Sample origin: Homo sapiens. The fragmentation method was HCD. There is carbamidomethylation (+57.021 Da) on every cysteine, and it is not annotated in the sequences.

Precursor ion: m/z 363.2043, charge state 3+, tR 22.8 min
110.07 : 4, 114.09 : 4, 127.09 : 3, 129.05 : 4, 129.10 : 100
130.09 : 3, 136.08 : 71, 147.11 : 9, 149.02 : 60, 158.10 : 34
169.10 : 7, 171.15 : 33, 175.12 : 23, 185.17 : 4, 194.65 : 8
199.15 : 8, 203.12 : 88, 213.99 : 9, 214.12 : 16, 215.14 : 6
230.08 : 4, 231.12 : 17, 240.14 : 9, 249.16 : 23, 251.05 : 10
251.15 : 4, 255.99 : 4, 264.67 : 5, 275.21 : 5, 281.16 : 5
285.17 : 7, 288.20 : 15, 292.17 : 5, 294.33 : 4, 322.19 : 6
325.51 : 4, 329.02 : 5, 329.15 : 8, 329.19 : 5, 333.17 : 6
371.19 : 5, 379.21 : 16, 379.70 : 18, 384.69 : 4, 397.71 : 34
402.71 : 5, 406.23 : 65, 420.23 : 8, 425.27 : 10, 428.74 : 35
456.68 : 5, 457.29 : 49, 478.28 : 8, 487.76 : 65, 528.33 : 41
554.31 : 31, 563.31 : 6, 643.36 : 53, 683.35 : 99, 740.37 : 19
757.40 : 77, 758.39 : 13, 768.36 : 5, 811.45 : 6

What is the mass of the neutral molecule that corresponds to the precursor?
The value is 1086.591 Da, the product of (m/z − 1.00728) and 3.

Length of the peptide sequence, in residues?
It has 8 residues.

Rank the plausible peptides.
LYKEEHLR [confident]

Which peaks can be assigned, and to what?
110.07: Imm-H
136.08: Imm-Y
175.12: y_1
249.16: a_2
288.20: y_2
325.51: y_7+++
333.17: y_5-H2O++
397.71: y_6-NH3++
406.23: y_6++
425.27: y_3
487.76: y_7++
554.31: y_4
683.35: y_5
811.45: y_6